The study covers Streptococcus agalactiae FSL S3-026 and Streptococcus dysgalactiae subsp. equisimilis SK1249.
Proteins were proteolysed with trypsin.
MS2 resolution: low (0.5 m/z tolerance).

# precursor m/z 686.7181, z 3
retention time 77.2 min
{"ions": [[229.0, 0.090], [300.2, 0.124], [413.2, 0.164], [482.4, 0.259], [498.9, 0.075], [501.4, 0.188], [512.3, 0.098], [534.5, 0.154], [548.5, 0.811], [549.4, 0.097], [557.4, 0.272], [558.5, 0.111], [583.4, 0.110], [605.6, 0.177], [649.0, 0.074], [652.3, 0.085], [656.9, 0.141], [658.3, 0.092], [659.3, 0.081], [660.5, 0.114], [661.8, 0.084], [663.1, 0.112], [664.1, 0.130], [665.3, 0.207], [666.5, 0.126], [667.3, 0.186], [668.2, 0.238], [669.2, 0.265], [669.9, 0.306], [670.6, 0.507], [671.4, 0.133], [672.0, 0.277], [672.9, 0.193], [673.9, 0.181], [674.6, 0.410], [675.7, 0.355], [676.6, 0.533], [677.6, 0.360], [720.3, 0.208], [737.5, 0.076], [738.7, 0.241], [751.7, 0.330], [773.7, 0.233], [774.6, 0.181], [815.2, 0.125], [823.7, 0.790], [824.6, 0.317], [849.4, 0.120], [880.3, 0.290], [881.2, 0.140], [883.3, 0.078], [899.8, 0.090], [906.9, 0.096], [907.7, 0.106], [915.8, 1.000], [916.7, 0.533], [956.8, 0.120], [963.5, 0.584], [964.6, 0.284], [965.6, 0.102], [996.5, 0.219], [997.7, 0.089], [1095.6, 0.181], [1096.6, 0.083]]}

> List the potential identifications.
1. DIAIVAYHLVNEYPSILK (prob. 99%)

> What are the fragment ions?
y5 at 557.4; y6 at 720.3; y7 at 849.4; y8 at 963.5; y8++ at 482.4; y11++ at 656.9; y12++ at 738.7; y14++ at 823.7; y15++ at 880.3; y16++ at 915.8; b2 at 229.0; b3 at 300.2; b4 at 413.2; b5 at 512.3; b6 at 583.4; b8 at 883.3; b9 at 996.5; b9++ at 498.9; b10 at 1095.6; b10++ at 548.5; b11++ at 605.6; b12++ at 669.9; b13++ at 751.7; b17++ at 956.8; y5 isotope at 558.5; y8 isotope at 964.6; b9 isotope at 997.7; b10 isotope at 1096.6

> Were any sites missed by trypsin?
No missed cleavages.